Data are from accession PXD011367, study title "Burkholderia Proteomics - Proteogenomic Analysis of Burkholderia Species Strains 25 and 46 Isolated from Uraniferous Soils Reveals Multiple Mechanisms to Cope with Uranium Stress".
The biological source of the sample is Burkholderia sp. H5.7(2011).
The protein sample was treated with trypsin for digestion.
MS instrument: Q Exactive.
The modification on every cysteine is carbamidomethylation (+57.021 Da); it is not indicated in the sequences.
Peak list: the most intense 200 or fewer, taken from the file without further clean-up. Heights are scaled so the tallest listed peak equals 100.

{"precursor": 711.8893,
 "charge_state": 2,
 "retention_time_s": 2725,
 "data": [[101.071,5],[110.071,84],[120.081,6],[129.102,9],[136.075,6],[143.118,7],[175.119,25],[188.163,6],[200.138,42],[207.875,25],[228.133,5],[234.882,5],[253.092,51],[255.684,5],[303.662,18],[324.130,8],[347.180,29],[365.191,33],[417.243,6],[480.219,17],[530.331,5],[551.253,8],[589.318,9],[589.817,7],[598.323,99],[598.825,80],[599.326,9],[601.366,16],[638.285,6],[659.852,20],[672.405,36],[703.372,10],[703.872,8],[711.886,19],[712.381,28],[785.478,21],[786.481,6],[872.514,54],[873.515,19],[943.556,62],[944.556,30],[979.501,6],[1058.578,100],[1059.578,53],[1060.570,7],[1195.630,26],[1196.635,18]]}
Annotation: 175.119 = y_1, 417.243 = y_3, 530.331 = y_4, 601.366 = y_5, 672.405 = y_6, 785.478 = y_7, 872.514 = y_8, 943.556 = y_9, 1058.578 = y_10, 1195.630 = y_11, 598.323 = y_11++, 228.133 = b_2, 365.191 = b_3, 480.219 = b_4, 551.253 = b_5, 638.285 = b_6, 589.318 = y_11-H2O++, 347.180 = b_3-H2O, 200.138 = a_2, 703.372 = parent-NH3++, 711.886 = parent++, 253.092 = int(HD), 324.130 = int(HDA), 110.071 = imm. H, 589.817 = y_11-H2O++ M+1, 598.825 = y_11++ M+1, 599.326 = y_11++ M+2, 703.872 = parent-NH3++ M+1, 712.381 = parent++ M+1, 786.481 = y_7 M+1, 873.515 = y_8 M+1, 944.556 = y_9 M+1, 1059.578 = y_10 M+1, 1196.635 = y_11 M+1
Plausible peptides:
#1 NLHDASIAAILER: confident, 99%
Mods: none; Molecular formula: C61H103N19O20; Precursor error: +1.0 ppm; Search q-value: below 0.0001; Measured neutral mass: 1421.764 Da